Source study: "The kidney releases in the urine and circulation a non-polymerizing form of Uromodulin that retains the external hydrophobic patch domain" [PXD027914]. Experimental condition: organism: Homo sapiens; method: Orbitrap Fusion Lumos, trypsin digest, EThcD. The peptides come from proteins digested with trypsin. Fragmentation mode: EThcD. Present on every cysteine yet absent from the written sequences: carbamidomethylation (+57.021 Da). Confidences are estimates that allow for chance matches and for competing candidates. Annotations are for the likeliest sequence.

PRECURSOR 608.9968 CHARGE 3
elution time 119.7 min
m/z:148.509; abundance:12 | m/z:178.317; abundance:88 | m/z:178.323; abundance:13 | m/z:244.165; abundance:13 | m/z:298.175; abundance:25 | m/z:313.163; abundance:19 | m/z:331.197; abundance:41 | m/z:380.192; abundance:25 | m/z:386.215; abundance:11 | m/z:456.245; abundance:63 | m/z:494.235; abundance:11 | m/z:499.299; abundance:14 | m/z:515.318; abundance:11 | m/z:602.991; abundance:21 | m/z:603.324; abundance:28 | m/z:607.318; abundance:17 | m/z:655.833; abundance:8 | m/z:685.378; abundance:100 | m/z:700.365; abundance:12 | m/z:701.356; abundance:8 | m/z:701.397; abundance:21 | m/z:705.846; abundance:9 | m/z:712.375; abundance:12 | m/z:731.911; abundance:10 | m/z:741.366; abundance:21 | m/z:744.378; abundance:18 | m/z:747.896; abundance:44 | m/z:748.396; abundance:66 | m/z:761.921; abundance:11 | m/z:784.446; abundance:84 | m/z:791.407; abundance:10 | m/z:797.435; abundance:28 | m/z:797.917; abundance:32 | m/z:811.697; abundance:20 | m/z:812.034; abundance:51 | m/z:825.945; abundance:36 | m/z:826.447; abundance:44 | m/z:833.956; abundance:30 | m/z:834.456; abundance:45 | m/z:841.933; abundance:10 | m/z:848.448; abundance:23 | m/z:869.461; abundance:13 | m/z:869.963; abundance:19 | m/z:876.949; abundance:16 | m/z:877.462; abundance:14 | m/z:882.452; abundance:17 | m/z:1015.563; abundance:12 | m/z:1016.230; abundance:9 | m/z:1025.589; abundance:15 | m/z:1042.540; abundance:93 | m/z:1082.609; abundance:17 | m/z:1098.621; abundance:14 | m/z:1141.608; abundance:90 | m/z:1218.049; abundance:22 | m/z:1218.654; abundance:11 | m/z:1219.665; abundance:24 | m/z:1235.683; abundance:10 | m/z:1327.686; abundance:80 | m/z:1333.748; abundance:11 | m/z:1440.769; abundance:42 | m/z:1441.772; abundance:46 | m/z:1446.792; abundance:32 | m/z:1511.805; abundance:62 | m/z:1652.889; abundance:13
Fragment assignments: 244.165 (y2 +PK); 331.197 (y3 +S); 515.318 (y5 +LA); 701.397 (y6 +W); 1098.621 (y10); 1235.683 (y11 +H); 731.911 (y13++ +NL); 833.956 (y15++ +GF); 877.462 (y16++ +S); 386.215 (z4); 499.299 (z5 +L); 685.378 (z6 +W); 784.446 (z7 +V); 1025.589 (z9 +LQ); 1082.609 (z10 +G); 1219.665 (z11 +H); 1446.792 (z13 +NL); 797.435 (z14++ +F); 825.945 (z15++ +G); 869.461 (z16++ +S); 655.833 (b12++); 712.375 (b13++ +L); 747.896 (b14++ +A); 791.407 (b15++ +S); 380.192 (c4); 494.235 (c5 +N); 607.318 (c6 +L); 744.378 (c7 +H); 1042.540 (c10 +GLQ); 1141.608 (c11 +V); 1327.686 (c12 +W); 1440.769 (c13 +L); 1511.805 (c14 +A); 848.448 (c16++ +SP); 1218.654 (y11-NH3); 602.991 (parent-H2O+++); 603.324 (parent-NH3+++); 748.396 (b14++ 13C); 826.447 (z15++ 13C); 834.456 (y15++ 13C); 869.963 (z16++ 13C); 1441.772 (c13 13C)
Sequences that fit:
  ASGFNLHGLQVWLASPK, probability 99%
Mods: none; Formula: C85H129N23O22; Error: +0.2 ppm; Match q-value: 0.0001; Neutral mass: 1823.969 Da; Stretches of unproven order: L9-Q10